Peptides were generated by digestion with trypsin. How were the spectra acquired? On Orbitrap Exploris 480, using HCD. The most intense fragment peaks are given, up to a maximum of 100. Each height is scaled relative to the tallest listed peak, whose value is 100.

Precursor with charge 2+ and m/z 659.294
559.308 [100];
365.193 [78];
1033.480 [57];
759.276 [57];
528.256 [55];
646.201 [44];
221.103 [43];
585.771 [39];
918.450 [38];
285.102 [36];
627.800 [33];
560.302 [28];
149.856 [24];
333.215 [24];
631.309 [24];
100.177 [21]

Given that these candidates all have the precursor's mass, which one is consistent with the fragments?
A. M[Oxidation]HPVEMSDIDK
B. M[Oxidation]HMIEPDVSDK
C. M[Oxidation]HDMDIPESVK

Answer: C
Number of matched b and y ions: 3 for A, 3 for B and 8 for C.

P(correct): 0.99
Peak annotations: 221.103: b2-CH4SO | 285.102: b2 | 333.215: y3 | 559.308: y5 | 585.771: y10^2+ | 646.201: b5 | 759.276: b6 | 918.450: y8 | 1033.480: y9